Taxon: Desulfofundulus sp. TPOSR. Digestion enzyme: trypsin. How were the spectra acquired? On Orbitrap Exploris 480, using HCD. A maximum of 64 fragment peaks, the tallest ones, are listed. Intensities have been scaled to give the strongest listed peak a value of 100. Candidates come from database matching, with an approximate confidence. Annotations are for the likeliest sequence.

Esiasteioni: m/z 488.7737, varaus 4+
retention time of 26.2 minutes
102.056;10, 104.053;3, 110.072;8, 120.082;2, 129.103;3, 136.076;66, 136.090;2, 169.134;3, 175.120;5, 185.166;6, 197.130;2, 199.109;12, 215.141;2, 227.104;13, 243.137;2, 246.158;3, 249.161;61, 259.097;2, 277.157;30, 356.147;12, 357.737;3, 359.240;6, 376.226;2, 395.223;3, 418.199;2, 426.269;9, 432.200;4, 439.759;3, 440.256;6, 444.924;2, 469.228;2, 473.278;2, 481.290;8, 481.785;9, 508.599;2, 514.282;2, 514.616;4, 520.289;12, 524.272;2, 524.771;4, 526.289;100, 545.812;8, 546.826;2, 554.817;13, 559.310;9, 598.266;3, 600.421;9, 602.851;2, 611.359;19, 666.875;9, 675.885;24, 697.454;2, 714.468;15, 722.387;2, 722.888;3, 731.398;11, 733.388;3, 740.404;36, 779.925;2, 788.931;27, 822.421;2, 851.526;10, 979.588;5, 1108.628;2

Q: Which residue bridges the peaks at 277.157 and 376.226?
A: The separation is 99.069, consistent with valine (V) at residue mass 99.068.

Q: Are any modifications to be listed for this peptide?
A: Negative.

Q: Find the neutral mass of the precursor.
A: 1951.066 Da, where the mass equals 4 times (m/z − 1.00728).

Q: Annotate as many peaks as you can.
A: 175.12 = y1 +R, 246.16 = y2 +A, 359.24 = y3 +L, 600.42 = y5 +LK, 714.47 = y6 +N, 357.74 = y6²⁺, 851.53 = y7 +H, 426.27 = y7²⁺, 979.59 = y8 +Q, 1108.63 = y9 +E, 554.82 = y9²⁺, 611.36 = y10²⁺ +L, 675.89 = y11²⁺ +E, 740.40 = y12²⁺ +E, 788.93 = y13²⁺ +P, 526.29 = y13³⁺, 559.31 = y14³⁺ +V, 277.16 = b2 +YI, 376.23 = b3 +V, 473.28 = b4 +P, 481.79 = y8-NH3²⁺, 545.81 = y9-H2O²⁺, 602.85 = y10-NH3²⁺, 666.88 = y11-H2O²⁺, 731.40 = y12-H2O²⁺, 779.93 = y13-H2O²⁺, 249.16 = a2, 169.13 = VP-CO internal, 197.13 = VP internal, 199.11 = PE-CO internal, 215.14 = EL-CO internal, 227.10 = PE internal, 243.14 = EL internal, 356.15 = PEE internal, 469.23 = PEEL internal, 102.06 = imm(E), 110.07 = imm(H), 136.08 = imm(Y)

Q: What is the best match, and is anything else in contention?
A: YIVPEELEQHNLKLAR
Match probability: 0.99

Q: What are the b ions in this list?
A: b2, b3 and b4.

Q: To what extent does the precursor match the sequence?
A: The error is +6.6 ppm, given a calculated m/z of 488.7705.

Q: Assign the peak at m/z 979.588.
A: Identity of m/z 979.588: y8 - the last 8 residues (QHNLKLAR), charge 1+.